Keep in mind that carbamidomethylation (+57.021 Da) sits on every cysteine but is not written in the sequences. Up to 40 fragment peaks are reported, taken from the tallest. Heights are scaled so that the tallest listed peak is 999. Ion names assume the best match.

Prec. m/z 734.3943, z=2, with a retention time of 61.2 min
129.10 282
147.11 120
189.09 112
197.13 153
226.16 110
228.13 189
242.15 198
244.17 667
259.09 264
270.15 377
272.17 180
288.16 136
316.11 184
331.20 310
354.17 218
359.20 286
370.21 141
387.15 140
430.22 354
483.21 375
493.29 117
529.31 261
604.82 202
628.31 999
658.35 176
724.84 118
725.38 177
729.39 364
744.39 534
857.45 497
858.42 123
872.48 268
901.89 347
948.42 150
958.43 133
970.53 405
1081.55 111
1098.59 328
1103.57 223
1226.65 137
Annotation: none made
Peptide matches: unassigned
Neutral mass: 1466.774 Da

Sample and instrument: The sample material stems from Mus musculus. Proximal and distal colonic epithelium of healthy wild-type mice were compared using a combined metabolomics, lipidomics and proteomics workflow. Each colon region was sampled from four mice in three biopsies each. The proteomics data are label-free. Experimental condition: genotype: wild type; health: healthy. Proteins were cut into peptides with trypsin. Fragmentation by HCD; spectra measured on Q Exactive HF-X.